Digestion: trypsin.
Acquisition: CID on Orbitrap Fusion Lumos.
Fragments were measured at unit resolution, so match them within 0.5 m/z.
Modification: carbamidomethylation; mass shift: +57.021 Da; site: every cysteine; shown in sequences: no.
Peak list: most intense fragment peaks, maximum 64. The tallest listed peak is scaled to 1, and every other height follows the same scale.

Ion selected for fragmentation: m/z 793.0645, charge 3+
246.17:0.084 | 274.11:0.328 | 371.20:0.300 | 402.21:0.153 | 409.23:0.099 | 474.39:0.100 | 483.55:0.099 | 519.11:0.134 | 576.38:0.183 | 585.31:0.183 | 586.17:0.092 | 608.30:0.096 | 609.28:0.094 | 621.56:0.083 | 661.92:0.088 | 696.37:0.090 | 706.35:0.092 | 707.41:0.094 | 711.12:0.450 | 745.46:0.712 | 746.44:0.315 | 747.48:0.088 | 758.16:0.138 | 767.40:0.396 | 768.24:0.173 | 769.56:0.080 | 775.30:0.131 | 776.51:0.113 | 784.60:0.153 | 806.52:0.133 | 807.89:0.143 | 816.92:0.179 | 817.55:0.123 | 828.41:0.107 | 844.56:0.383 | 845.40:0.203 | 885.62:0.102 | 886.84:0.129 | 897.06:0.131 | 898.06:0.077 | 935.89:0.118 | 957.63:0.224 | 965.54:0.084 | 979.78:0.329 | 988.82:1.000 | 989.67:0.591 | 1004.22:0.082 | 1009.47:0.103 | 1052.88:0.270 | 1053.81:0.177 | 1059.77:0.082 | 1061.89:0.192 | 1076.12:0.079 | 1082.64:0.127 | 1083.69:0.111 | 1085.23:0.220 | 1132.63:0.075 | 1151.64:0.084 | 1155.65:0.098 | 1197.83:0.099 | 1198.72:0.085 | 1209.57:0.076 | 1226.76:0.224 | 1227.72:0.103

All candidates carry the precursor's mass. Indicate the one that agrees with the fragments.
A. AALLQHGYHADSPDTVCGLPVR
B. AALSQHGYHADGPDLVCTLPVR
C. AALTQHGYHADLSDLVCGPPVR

AALSQHGYHADGPDLVCTLPVR (B).

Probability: 0.99
Peak assignments: 274.11: y2, 371.20: y3, 745.46: y6, 844.56: y7, 957.63: y8, 1226.76: y11, 775.30: y14++, 885.62: y16++, 1061.89: y19++, 769.56: y21+++, 608.30: b6, 828.41: b8, 965.54: b9, 483.55: b9++, 576.38: b11++, 711.12: b14++, 767.40: b15++, 816.92: b16++, 897.06: b17++, 1004.22: b19++, 1209.57: y11-NH3, 807.89: b16-H2O++, 1151.64: b11 or y10-H2O, 746.44: y6 isotope, 845.40: y7 isotope, 1227.72: y11 isotope